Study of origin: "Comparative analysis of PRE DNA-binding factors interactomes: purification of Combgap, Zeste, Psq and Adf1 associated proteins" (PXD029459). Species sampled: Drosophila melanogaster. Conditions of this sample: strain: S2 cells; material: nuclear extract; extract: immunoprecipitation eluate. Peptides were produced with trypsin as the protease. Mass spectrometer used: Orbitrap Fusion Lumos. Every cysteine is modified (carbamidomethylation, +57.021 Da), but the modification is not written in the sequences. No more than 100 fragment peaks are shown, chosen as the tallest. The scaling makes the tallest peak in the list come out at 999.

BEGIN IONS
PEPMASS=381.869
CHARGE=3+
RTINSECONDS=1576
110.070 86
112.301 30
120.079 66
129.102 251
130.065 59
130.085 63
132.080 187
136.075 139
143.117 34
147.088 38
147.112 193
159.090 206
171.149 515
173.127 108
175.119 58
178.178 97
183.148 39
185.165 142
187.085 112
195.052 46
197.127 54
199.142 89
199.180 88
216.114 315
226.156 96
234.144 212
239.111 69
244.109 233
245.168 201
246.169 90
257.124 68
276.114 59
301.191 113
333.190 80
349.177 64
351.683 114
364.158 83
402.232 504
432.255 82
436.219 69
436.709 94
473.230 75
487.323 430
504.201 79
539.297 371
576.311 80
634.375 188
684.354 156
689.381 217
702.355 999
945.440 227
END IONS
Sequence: VVGWYHTGPK - very high, 99%
PTMs: none
Elemental formula: C55H78N14O13
Theoretical neutral mass: 1142.5873 Da
Cleavages seen: 6 of 9
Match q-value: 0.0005
Protein: 26S proteasome non-ATPase regulatory subunit 7 (Rpn8, P26270)
Protein positions: 94-103
Marked peaks:
mz,ion
147.112,y1
301.191,y3
402.232,y4
539.297,y5
702.355,y6
351.683,y6^2+
945.440,y8
473.230,y8^2+
199.142,b2
129.102,y1-H2O
130.085,y1-NH3
226.156,y2-H2O
684.354,y6-H2O
171.149,a2
216.114,internal GW-CO
239.111,internal HT
244.109,internal GW
110.070,imm(H)
136.075,imm(Y)
159.090,imm(W)